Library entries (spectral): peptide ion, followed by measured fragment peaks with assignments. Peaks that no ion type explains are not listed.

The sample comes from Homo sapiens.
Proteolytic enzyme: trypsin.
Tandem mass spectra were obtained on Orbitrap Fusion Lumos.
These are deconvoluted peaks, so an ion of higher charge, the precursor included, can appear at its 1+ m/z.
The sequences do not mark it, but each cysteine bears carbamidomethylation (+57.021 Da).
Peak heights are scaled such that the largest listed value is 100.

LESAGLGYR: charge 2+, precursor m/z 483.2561
136.0754  2 imm(Y); 175.1185  2 y1; 215.1388  29 a2; 243.1334  22 b2; 330.1640  2 b3
395.2019  7 y3; 474.2506  1 precursor-H2O 2+; 508.2880  2 y4; 565.3085  14 y5; 636.3456  10 y6
705.3680  2 y7-H2O; 723.3771  100 y7; 834.4141  1 y8-H2O; 852.4177  20 y8
Conf.: 99%

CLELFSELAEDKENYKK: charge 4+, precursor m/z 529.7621
120.0809  25 imm(F); 129.1024  13 y1-H2O; 130.0860  4 y1-NH3; 136.0753  5 imm(Y); 147.1128  8 y1
157.1338  6 int LA-CO; 185.1281  5 int LA; 189.0863  2 int SE-CO; 215.1388  2 int LE-CO; 217.0821  7 int SE
243.1335  2 int LE; 246.1267  7 a2; 274.1224  8 b2; 275.2073  2 y2; 375.5244  2 y9 3+
403.1646  23 b3; 405.2311  2 y6 2+; 413.2187  10 y10 3+; 516.2481  21 b4; 663.3189  10 b5
681.3542  5 y5; 718.3611  2 y12-H2O 2+; 732.3365  11 b6-H2O; 750.3511  2 b6; 809.4504  3 y6
861.3788  6 b7-H2O; 879.3901  7 b7; 924.4791  13 y7; 1035.5100  18 y8-H2O; 1053.5186  15 y8
1106.5431  3 y9-H2O; 1124.5575  100 y9; 1237.6428  64 y10; 1348.6714  14 y11-H2O; 1366.6821  24 y11
1453.7175  43 y12; 1600.7822  4 y13
Conf.: 99%

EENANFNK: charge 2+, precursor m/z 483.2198
129.1024  100 y1-H2O; 130.0863  11 y1-NH3; 147.1130  27 y1; 231.0974  19 a2; 241.0818  37 b2-H2O
259.0926  12 b2; 261.1552  28 y2; 355.1248  51 b3-H2O; 408.2241  31 y3; 426.1618  17 b4-H2O
505.2419  9 y4-NH3; 522.2671  48 y4; 593.3036  45 y5; 690.3228  14 y6-NH3; 707.3463  71 y6
Conf.: 99%

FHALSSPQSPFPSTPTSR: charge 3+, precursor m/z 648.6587
120.0805  4 imm(F); 175.1184  3 y1; 245.1284  2 y2-NH3; 285.1339  7 b2; 322.1871  31 int HAL
356.1721  5 b3; 469.2568  2 b4; 526.7615  2 b10 2+; 625.3056  11 b6-H2O; 643.3173  20 b6
729.3611  2 y14-H2O 2+; 745.3829  100 y7; 785.8931  2 y15-H2O 2+; 892.4505  4 y8; 937.4505  6 b9-H2O
955.4719  4 b9; 989.5045  29 y9; 1076.5417  5 y10
Conf.: 99%